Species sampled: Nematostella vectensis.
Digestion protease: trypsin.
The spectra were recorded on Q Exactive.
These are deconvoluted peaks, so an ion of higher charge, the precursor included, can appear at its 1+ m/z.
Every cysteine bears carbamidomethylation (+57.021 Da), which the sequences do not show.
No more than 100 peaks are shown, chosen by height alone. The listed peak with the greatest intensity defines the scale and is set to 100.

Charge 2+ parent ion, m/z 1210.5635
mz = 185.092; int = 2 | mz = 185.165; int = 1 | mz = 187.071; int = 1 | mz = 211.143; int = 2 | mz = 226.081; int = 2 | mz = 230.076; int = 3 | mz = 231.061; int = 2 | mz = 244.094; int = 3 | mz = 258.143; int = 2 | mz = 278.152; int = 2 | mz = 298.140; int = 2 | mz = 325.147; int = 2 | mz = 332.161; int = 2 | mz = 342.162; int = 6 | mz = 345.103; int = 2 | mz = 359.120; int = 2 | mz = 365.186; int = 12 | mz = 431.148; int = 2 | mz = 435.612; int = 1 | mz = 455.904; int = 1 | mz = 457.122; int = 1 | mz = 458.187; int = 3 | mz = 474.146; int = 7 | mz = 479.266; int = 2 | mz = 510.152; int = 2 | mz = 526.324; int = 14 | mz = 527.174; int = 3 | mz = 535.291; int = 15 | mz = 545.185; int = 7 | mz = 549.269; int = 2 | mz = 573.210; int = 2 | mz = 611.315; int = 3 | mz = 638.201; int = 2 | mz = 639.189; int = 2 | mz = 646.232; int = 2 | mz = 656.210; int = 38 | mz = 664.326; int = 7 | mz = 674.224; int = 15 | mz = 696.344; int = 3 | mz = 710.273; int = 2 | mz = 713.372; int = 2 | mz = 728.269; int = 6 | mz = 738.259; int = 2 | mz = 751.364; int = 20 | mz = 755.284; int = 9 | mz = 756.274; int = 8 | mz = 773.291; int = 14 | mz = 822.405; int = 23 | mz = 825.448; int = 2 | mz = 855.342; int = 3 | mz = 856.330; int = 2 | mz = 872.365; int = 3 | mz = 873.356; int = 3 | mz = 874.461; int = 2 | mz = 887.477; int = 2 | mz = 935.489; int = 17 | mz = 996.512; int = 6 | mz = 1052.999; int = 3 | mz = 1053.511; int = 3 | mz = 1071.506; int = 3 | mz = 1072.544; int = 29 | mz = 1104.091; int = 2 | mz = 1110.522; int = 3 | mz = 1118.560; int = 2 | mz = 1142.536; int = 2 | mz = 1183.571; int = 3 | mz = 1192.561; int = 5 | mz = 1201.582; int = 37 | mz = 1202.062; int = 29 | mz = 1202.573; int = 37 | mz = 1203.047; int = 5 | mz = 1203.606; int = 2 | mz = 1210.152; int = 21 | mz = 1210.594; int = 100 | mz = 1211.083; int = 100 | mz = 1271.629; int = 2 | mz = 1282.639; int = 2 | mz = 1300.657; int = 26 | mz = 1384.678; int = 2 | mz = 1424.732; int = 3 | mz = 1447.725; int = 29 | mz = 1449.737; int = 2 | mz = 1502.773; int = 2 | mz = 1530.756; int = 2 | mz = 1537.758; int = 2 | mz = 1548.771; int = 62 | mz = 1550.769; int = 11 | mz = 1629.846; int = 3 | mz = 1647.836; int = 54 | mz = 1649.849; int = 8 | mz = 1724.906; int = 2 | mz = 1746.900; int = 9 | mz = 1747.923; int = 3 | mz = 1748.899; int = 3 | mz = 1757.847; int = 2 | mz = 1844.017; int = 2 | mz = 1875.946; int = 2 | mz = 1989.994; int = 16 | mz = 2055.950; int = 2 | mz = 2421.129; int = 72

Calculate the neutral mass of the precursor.
2419.112 Da. Working: subtract the proton mass 1.00728 from the m/z, then multiply by 2.

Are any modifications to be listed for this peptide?
No, none.

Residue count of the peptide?
Peptide length = 22 residues.

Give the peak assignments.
{"187.07": "AD internal", "226.08": "NE-18 internal", "230.08": "DN internal", "231.06": "DD internal", "244.09": "NE internal", "258.14": "GLS internal", "278.15": "y2", "332.16": "LSM internal", "345.10": "DDN internal", "359.12": "DNE internal", "365.19": "y3", "431.15": "b4", "458.19": "DNEV internal", "474.15": "DDNE internal", "527.17": "b5-18", "535.29": "y5", "545.19": "b5", "646.23": "a6", "656.21": "b6-18", "664.33": "y6", "674.22": "b6", "751.36": "y7", "755.28": "b7-18", "756.27": "b7-17", "773.29": "b7", "822.41": "y8", "855.34": "b8-17", "872.37": "b8", "935.49": "y9", "1053.00": "y19(2+)", "1072.54": "y10", "1110.52": "y20(2+)", "1183.57": "y11-18", "1201.58": "y11", "1202.06": "precursor-17(2+)", "1202.57": "precursor-17(2+)+i", "1282.64": "y12-18", "1300.66": "y12", "1447.73": "y13", "1530.76": "y14-18", "1548.77": "y14", "1629.85": "y15-18", "1647.84": "y15", "1746.90": "y16", "1875.95": "y17", "1989.99": "y18", "2055.95": "b19"}

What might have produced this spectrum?
EADDNEVVTFVEHLASEGLSMK (confident, 99%)

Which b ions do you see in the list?
b4, b5, b6, b7, b8 and b19.